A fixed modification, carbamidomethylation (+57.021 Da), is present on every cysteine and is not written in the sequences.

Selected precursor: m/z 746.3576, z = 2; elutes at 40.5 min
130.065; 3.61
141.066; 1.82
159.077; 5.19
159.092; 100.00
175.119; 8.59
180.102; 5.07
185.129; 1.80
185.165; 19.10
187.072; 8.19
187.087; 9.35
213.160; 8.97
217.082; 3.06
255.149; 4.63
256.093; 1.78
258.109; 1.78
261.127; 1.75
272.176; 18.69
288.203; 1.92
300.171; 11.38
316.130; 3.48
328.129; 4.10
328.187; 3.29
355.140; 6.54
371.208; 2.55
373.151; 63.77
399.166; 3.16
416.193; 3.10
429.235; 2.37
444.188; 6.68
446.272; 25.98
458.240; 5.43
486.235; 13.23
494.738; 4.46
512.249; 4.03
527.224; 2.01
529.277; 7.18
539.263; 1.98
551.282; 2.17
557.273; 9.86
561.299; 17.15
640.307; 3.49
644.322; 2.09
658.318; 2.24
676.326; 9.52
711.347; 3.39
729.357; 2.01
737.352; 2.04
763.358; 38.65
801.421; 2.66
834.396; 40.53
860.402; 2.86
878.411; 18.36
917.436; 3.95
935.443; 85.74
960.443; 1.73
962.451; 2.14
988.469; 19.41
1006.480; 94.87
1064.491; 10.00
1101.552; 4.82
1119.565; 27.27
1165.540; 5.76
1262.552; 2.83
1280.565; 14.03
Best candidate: GEWLATASDDGTIR (0.99)
PTMs: none
Calculated mass: 1490.7001 Da
Mass error: +0.3 ppm
Share of listed intensity explained: 81%
Cleavages seen: 11 of 13
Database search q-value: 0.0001
Measured neutral mass: 1490.701 Da
Stretches of unproven order: G1-E2, G11-T12
Matched peaks:
m/z 159.077: a2
m/z 159.092: Imm-W
m/z 175.119: y1
m/z 185.129: int LA
m/z 187.072: b2
m/z 272.176: int WL-28
m/z 288.203: y2
m/z 300.171: int WL
m/z 316.130: int EW
m/z 355.140: b3-18
m/z 371.208: int WLA
m/z 373.151: b3
m/z 446.272: y4
m/z 458.240: a4
m/z 486.235: b4
m/z 494.738: y10-18(2+)
m/z 529.277: a5
m/z 539.263: b5-18
m/z 551.282: y11-18(2+)
m/z 557.273: b5
m/z 561.299: y5
m/z 640.307: b6-18
m/z 644.322: y12-18(2+)
m/z 658.318: b6
m/z 676.326: y6
m/z 711.347: b7-18
m/z 729.357: b7
m/z 737.352: precursor-18(2+)
m/z 763.358: y7
m/z 834.396: y8
m/z 917.436: y9-18
m/z 935.443: y9
m/z 988.469: y10-18
m/z 1006.480: y10
m/z 1101.552: y11-18
m/z 1119.565: y11

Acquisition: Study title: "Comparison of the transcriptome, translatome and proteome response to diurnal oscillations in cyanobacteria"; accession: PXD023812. The sample was prepared from Synechocystis sp. PCC 6803 substr. GT-I. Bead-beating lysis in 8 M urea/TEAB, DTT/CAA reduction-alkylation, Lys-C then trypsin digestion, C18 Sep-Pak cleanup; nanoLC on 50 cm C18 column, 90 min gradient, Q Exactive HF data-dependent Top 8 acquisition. Conditions of this sample: strain: PCC 6803 substrain GT-I; material: cells; medium: BG-11; setting: turbidostat photobioreactor, artificial day-night light regime, 7% CO2. Digestion enzyme: trypsin. Acquired on Q Exactive HF with HCD.